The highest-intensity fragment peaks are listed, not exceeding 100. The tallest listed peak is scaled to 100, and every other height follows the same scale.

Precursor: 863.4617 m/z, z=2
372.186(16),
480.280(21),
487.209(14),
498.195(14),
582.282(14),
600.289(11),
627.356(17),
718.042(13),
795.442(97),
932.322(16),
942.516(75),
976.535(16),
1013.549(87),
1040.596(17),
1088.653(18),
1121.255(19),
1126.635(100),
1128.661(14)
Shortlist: {"EVEELLAFPAFLGYK": "near certain, 99%"}
Modifications: none
Calculated mass: 1724.9025 Da
Precursor mass error: +3.7 ppm
Share of listed intensity explained: 75%
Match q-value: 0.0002
Precursor neutral mass: 1724.909 Da
Peak identities:
m/z 480.280: y4
m/z 627.356: y5
m/z 795.442: y7
m/z 942.516: y8
m/z 1013.549: y9
m/z 1126.635: y10
m/z 487.209: b4
m/z 600.289: b5
m/z 582.282: b5-H2O

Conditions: The material is from Arabidopsis thaliana. For digestion, trypsin was used. Instrument = Q Exactive.